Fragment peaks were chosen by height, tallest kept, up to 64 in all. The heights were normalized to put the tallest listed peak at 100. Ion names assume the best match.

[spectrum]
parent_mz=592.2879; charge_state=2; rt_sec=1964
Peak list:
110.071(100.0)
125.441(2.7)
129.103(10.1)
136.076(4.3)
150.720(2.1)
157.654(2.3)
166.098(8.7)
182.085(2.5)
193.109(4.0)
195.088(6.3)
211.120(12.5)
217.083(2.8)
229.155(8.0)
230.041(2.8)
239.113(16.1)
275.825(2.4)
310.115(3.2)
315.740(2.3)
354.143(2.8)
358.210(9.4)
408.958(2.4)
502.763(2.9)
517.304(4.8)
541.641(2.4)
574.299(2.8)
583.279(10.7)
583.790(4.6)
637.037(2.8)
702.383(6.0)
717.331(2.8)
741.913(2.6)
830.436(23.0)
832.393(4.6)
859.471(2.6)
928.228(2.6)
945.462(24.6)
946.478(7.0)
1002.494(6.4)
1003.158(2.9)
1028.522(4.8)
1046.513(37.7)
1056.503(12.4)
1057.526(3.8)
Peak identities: 229.155 -> y(2)+ +PL | 702.383 -> y(6)+ | 830.436 -> y(8)+ +GA | 945.462 -> y(9)+ +D | 1046.513 -> y(10)+ +T | 239.113 -> b(2)+ +HT | 354.143 -> b(3)+ +D | 211.120 -> a(2)+ | 583.279 -> precursor-H2O++ | 217.083 -> int. TD | 110.071 -> immonium H
Sequences that fit: {"HTDGASERTPL": "secure"}
Molecular formula: C48H78N16O19
Monoisotopic mass: 1182.5629 Da
Error: -1.4 ppm
Intensity explained: 64%
Measured neutral mass: 1182.561 Da
Residues the ladder does not order: G4-A5, S6-T9, P10-L11

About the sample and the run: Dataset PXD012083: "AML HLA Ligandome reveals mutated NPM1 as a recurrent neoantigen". The sample derives from Homo sapiens. Recorded for this sample: material: peripheral blood mononuclear cells; clinical group: acute myeloid leukemia; extract: HLA-bound peptides (immunoprecipitation). The workflow contained no protease digestion step. Ion dissociation was performed by HCD.